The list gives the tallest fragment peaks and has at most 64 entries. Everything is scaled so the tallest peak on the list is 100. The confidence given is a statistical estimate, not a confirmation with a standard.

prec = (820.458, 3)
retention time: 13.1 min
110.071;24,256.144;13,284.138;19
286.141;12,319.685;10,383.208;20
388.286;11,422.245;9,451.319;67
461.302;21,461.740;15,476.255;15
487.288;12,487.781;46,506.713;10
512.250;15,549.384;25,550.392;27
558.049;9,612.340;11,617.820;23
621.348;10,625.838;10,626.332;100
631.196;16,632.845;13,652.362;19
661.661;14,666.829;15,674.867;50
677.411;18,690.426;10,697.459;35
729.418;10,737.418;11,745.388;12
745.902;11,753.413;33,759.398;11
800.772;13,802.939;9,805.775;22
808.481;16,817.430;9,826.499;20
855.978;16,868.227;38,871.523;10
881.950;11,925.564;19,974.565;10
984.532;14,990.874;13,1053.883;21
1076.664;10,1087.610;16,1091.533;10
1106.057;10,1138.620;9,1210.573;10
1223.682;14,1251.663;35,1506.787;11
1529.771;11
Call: [TMTpro]-RLDGIDYNPWVEFVK[TMTpro]
Probability: 0.99
Mods: a TMTpro tag on the N-terminus and a TMTpro tag on K15 | Formula: C103[13C]14H177N23[15N]4O30 | Theoretical neutral mass: 2458.3506 Da | Explained intensity: 48% | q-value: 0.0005 | Taxon: Homo sapiens | Measured neutral mass: 2458.352 Da | Order not fixed by the main ion series: R1-D6, Y7-N8
Ions assigned:
- y1, 451.319
- y2, 550.392
- y3, 697.459
- y4, 826.499
- y5, 925.564
- b6, 974.565
- b6++, 487.781
- b8, 1251.663
- b8++, 626.332
- b9++, 674.867
- b11++, 817.430
- b12++, 881.950
- y4-H2O, 808.481
- b4-NH3, 729.418
- b8-NH3++, 617.820
- b10-NH3++, 759.398
- internal PW-CO, 256.144
- internal PW, 284.138
- internal LDG, 286.141
- internal PWV, 383.208
- internal PWVE, 512.250

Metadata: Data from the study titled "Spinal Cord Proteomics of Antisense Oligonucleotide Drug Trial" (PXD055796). Taxon: Homo sapiens. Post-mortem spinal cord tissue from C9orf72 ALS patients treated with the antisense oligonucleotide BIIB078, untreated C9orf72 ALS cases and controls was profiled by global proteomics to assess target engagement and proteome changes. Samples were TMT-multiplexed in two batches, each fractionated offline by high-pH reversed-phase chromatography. The sample: run type: fraction series; material: spinal cord tissue; extract: high-pH reversed-phase peptide fraction; fraction: 06. Digestion was done with trypsin. How were the spectra acquired? On Orbitrap Astral, using HCD.